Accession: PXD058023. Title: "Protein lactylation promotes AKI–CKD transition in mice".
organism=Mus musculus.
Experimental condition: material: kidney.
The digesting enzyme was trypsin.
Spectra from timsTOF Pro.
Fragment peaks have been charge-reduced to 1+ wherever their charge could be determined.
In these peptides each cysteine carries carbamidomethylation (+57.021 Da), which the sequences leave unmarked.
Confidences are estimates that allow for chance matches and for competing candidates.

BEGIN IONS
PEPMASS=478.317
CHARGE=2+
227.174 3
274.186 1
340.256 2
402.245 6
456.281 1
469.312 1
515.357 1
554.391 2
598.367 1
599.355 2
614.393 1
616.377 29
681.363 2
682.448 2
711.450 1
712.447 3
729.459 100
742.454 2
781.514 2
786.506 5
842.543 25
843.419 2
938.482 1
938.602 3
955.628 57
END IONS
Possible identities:
1. LLLK[hydroxyisobutyryl]QVR - 0.90
PTMs: hydroxyisobutyrylation on K4; Elemental formula: C44H82N12O11; Bonds covered: 6 of 6; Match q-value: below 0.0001; Protein: Myosin-10 (Myh10, Q61879); Protein positions: 1593-1599; Protein's organism: Mus musculus; Precursor neutral mass: 954.619 Da
Peak identities: {"227.17": "b2", "274.19": "y2", "340.26": "b3", "402.25": "y3", "456.28": "int LK[hydroxyisobutyryl]Q", "469.31": "p-H2O++", "554.39": "b4", "598.37": "y4-H2O", "599.36": "y4-NH3", "616.38": "y4", "682.45": "b5", "729.46": "y5", "781.51": "b6", "842.54": "y6", "955.63": "p"}